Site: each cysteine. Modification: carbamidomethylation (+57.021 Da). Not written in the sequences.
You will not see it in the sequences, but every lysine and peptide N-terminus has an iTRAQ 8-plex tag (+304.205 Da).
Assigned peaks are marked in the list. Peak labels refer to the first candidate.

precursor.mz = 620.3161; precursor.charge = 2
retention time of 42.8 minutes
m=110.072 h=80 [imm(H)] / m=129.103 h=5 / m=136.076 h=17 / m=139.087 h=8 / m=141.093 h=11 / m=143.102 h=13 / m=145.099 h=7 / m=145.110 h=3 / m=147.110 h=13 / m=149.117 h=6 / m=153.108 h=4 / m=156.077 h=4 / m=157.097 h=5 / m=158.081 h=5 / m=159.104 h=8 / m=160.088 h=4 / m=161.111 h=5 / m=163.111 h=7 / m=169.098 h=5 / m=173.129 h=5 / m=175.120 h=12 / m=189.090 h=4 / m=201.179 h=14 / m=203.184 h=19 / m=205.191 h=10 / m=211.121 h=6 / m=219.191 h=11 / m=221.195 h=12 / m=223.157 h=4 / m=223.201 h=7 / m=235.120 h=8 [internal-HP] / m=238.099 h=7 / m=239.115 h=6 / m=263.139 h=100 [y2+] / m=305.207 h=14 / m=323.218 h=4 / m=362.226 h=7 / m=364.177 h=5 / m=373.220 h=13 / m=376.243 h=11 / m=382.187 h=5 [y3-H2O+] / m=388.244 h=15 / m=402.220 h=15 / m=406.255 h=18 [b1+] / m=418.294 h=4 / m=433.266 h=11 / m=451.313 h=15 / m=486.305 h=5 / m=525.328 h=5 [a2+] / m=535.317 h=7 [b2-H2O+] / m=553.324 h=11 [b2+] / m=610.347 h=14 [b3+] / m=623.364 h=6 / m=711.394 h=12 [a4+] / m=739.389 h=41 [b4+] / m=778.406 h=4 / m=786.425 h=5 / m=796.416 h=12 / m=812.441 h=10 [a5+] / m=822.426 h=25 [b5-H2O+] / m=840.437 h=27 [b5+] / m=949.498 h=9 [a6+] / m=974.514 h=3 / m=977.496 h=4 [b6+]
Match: TFGETHPF
Reliability: confident
Calculated mass: 1238.6238 Da
Precursor error: -5.0 ppm
Cleavages seen: 6 of 7
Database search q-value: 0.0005
Specificity: one end was not made by the enzyme
Stretches of unproven order: P7-F8

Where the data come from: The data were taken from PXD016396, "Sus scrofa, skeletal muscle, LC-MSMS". The origin of the sample is Sus scrofa domesticus. Recorded for this sample: run type: fraction series; strain: Duroc x Landrace x Large White crossbred; material: longissimus dorsi skeletal muscle; multiplexed diets: control (1.31% lysine), lysine deficiency (0.83% lysine), lysine rescue, pooled reference; fraction: 12. The proteins underwent trypsin digestion. How were the spectra acquired? On Orbitrap Fusion, using HCD.